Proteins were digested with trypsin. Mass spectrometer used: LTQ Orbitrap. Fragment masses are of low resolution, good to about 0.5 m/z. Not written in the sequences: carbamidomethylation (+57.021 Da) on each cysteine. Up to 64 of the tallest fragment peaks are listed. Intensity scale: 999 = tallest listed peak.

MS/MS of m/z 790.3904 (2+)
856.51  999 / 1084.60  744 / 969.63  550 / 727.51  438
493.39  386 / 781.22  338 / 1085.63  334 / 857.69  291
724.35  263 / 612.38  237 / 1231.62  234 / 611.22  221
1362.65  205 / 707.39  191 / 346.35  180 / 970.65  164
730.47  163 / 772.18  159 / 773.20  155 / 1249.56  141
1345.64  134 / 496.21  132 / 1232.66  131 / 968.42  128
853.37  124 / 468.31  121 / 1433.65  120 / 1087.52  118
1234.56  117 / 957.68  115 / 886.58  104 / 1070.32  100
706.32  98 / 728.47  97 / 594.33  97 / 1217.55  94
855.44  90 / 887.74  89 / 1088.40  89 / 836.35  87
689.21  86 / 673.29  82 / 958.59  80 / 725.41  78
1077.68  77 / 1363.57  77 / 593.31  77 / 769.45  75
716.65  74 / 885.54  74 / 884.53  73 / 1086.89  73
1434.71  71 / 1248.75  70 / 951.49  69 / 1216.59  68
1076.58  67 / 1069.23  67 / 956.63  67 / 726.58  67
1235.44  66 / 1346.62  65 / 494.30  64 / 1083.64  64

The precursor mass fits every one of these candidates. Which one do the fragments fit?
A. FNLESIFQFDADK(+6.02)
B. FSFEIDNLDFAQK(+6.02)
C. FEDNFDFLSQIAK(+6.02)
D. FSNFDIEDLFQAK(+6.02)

Answer: D
How many b and y ions match? 2 for A, 7 for B, 2 for C and 14 for D.

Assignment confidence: secure, 99%
Peak annotations:
| m/z | ion |
|---|---|
| 856.51 | y7 |
| 1084.60 | y9 |
| 969.63 | y8 |
| 727.51 | y6 |
| 781.22 | prec-H2O(2+) |
| 1085.63 | y9+i |
| 857.69 | y7+i |
| 724.35 | b6 |
| 612.38 | y5 |
| 1231.62 | y10 |
| 611.22 | b5 |
| 707.39 | b6-NH3 |
| 970.65 | y8+i |
| 1345.64 | y11 |
| 496.21 | b4 |
| 1232.66 | y10+i |
| 968.42 | b8 |
| 853.37 | b7 |
| 468.31 | a4 |
| 706.32 | b6-H2O |
| 728.47 | y6+i |
| 594.33 | y5-H2O |
| 836.35 | b7-NH3 |
| 673.29 | y11(2+) |
| 725.41 | b6+i |
| 593.31 | b5-H2O |
| 1346.62 | y11+i |